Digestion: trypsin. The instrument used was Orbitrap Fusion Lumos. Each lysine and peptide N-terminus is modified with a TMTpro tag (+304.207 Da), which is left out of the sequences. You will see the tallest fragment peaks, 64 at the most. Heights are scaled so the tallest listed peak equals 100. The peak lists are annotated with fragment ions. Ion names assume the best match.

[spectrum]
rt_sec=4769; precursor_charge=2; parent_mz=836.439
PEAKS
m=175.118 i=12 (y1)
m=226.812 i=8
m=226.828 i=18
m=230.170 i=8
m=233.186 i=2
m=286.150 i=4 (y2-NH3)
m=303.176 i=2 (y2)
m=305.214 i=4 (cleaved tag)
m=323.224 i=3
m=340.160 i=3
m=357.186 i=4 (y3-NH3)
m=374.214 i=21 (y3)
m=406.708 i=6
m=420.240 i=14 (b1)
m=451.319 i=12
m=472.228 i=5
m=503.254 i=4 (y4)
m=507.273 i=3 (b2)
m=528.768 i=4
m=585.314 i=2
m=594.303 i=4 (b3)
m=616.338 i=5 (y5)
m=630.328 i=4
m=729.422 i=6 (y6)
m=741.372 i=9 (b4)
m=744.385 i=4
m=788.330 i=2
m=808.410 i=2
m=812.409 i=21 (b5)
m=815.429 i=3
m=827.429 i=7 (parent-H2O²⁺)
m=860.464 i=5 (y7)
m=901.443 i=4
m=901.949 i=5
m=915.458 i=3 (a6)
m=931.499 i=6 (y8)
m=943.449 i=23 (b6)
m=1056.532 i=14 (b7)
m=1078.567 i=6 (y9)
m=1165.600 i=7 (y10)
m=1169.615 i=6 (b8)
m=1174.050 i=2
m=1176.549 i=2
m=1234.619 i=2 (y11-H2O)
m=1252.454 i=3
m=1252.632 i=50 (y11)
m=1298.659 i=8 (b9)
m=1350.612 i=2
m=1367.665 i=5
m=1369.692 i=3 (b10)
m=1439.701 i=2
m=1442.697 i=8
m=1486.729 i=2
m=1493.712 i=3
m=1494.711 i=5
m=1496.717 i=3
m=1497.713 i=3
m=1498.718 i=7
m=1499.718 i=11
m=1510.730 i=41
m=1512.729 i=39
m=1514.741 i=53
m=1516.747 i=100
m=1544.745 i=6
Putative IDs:
1. DSSFAMLLEAQR (0.99)
Modified residues: only the fixed ones | Monoisotopic mass: 1670.8622 Da | Cleavages seen: 11 of 11 | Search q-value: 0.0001 | Observed mass: 1670.863 Da | Order taken from the database: none